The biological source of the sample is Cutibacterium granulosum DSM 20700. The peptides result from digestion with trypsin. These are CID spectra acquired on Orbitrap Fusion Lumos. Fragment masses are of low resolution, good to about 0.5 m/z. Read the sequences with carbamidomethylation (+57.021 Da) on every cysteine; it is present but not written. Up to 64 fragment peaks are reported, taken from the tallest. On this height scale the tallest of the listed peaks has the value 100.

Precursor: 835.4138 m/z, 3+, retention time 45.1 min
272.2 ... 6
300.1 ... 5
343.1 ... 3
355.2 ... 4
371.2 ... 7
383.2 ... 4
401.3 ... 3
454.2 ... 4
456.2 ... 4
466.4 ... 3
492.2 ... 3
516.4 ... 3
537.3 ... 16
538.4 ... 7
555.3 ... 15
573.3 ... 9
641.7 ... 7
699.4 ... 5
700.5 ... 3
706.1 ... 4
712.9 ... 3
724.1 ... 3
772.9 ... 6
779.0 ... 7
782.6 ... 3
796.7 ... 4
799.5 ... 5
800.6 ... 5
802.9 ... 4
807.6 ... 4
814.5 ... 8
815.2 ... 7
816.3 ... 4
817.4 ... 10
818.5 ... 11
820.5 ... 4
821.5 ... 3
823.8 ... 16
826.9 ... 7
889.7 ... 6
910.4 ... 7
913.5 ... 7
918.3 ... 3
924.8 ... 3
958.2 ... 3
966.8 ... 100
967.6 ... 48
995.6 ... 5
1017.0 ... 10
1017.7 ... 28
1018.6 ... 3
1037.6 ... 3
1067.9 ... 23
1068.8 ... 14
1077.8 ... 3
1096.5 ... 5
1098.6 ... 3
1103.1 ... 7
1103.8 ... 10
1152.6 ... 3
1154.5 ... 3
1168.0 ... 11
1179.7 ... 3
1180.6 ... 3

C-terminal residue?
Lysine, K.

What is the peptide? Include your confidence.
VAEATTPGFHSGFMCLVGRPNAGK
P(correct): 0.99
Competing matches: none close

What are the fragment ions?
y16^2 = 889.7; y18^2 = 966.8; y19^2 = 1017.0; y20^2 = 1067.9; y21^2 = 1103.1; y22^2 = 1168.0; b3 = 300.1; b6 = 573.3; b11 = 1098.6; b23^2 = 1179.7; b5-H2O = 454.2; b6-H2O = 555.3; a3 = 272.2

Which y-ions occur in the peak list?
y16, y18, y19, y20, y21 and y22.

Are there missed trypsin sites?
Missed cleavages: none.

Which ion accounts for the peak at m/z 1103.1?
Assignment for m/z 1103.1: y21^2, i.e. the last 21 residues (ATTPGFHSGFMCLVGRPNAGK), charge 2+.

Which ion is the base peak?
The identity of the m/z 966.8 peak is y18^2: the last 18 residues (PGFHSGFMCLVGRPNAGK), charge 2+.